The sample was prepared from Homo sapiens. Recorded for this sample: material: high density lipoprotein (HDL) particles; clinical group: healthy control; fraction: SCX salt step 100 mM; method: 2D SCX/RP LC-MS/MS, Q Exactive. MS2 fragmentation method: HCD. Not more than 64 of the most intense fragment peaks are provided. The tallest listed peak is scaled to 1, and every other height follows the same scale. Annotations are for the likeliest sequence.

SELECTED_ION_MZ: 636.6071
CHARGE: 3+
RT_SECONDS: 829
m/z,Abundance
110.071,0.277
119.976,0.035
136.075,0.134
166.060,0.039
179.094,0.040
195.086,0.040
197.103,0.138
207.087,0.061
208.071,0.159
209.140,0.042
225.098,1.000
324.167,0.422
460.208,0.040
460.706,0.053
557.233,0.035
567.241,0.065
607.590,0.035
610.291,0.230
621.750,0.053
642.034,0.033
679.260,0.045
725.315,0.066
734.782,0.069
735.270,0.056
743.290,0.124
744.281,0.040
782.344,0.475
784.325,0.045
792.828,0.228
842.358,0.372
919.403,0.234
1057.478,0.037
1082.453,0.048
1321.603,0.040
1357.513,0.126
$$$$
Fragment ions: y5 610.29, y6 725.32, y7 782.34, y8 919.40, y8(2+) 460.21, y9 1082.45, y10(2+) 621.75, y11 1357.51, y11(2+) 679.26, y12(2+) 743.29, y13(2+) 792.83, y14(2+) 842.36, b2 225.10, b3 324.17, y12-17(2+) 734.78, y13-17(2+) 784.33, b2-18 207.09, a2 197.10, int(HG) 195.09, immonium H 110.07, immonium Y 136.08
Sequences that fit: {"SHVVQDC(cam)YHGDGQSYR": "99%"}
Modifications: carbamidomethylation on C7
Formula: C79H114N26O28S
Theoretical neutral mass: 1906.8017 Da
Explained intensity: 86%
Backbone bonds with an ion: 10 of 15
Observed mass: 1906.799 Da
Order not fixed by the main ion series: S1-H2, G12-R16